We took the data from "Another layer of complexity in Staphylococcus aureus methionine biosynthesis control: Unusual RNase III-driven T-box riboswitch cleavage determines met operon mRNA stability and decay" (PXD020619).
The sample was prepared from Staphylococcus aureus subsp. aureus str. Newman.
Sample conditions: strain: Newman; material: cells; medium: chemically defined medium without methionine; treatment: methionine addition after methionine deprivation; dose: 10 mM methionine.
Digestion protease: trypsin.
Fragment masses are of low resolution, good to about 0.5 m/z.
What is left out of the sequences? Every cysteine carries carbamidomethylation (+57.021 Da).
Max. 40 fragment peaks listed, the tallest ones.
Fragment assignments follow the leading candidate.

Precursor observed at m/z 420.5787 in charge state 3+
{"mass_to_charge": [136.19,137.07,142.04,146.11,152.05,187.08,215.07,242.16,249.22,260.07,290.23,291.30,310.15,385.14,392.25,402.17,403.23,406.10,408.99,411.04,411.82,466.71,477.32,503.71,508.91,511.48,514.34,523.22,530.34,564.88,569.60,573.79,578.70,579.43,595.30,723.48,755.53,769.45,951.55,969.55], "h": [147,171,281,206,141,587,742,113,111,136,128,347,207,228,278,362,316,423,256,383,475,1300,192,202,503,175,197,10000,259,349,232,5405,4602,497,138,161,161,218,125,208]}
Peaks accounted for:
291.30 y2 +K[+8.0142]K[+8.0142]
146.11 y2^2
406.10 y3 +D
769.45 y6 +SYI
385.14 y6^2
466.71 y7^2 +Y
523.22 y8^2 +L
573.79 y9^2 +T
215.07 b2 +LT
969.55 b8
564.88 y9-H2O^2
310.15 b3-H2O
187.08 a2
Proposed sequence: LTLYSYIDK[+8.0142]K[+8.0142]
Reliability: 99%
Precursor error: -0.1 ppm
Backbone bonds with an ion: 6 of 9
Organism: Staphylococcus aureus
Residues the ladder does not order: S5-I7